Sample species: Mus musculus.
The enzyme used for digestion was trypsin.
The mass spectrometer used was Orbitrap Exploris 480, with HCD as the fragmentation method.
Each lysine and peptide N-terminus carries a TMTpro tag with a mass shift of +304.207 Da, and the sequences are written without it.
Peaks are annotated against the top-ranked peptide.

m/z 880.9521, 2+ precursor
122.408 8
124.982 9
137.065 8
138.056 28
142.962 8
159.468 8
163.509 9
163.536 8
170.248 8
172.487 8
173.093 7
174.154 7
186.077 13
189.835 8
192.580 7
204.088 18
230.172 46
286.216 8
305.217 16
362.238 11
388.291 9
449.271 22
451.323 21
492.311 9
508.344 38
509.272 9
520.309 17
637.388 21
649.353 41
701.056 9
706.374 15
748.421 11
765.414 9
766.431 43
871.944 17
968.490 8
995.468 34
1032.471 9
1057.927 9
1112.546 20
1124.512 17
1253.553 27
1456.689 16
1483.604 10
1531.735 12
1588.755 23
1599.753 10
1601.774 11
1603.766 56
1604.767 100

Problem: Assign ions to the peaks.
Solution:
- 451.323: y1 +K
- 508.344: y2 +G
- 637.388: y3 +E
- 766.431: y4 +E
- 968.490: y6 +SD
- 1112.546: y8 +GS
- 362.238: b1 +G
- 449.271: b2 +S
- 520.309: b3 +A
- 649.353: b4 +E
- 706.374: b5 +G
- 995.468: b8 +SSD
- 1124.512: b9 +E
- 1253.553: b10 +E
- 748.421: y4-H2O
- 492.311: a3
- 871.944: precursor-H2O++
- 305.217: tag ion

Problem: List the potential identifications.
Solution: GSAEGSSDEEGK
Reliability: confident
Close rivals: none

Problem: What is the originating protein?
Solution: Hepatoma-derived growth factor (Hdgf, P51859), residues 127 to 138.